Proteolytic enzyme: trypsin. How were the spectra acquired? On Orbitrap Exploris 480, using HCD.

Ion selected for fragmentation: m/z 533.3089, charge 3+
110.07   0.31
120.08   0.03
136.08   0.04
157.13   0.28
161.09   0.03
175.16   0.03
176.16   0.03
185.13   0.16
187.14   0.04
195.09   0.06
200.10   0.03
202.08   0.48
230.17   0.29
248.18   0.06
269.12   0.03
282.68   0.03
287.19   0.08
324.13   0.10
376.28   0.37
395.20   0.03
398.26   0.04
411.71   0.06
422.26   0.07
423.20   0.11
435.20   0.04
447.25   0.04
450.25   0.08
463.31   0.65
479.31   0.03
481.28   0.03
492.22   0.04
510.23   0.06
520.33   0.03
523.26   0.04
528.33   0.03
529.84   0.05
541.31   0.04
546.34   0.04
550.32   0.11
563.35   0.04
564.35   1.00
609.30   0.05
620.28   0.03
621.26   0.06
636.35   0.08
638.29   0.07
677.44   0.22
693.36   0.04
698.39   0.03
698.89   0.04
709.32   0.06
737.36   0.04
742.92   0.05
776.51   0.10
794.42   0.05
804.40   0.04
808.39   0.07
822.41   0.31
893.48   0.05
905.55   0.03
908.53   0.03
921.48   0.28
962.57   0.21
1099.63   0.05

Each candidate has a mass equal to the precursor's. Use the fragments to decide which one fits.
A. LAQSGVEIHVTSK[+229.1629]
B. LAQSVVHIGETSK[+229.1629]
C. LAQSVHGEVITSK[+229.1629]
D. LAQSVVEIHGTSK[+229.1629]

LAQSVHGEVITSK[+229.1629], option C. Matching the b and y ions to the spectrum gives 6 for A, 8 for B, 17 for C and 8 for D.

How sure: 99%
Assigned peaks:
* 564.35 = y3
* 463.31 = y2
* 376.28 = y1
* 110.07 = imm H
* 822.41 = b8
* 230.17 = tag ion
* 157.13 = a2
* 921.48 = b9
* 677.44 = y4
* 962.57 = y7
* 185.13 = b2
* 423.20 = int. VHGE
* 550.32 = y8++
* 324.13 = int. HGE
* 776.51 = y5
* 636.35 = b6
* 195.09 = int. HG
* 411.71 = b8++
* 794.42 = a8
* 893.48 = a9
* 1099.63 = y8
* 742.92 = y12++
* 693.36 = b7
* 698.89 = y11-NH3++
* 541.31 = y8-H2O++
* 546.34 = y3-H2O
* 804.40 = b8-H2O
* 698.39 = y11-H2O++
* 905.55 = y6
* 481.28 = b5-H2O
* 282.68 = y3++
* 200.10 = int. AQ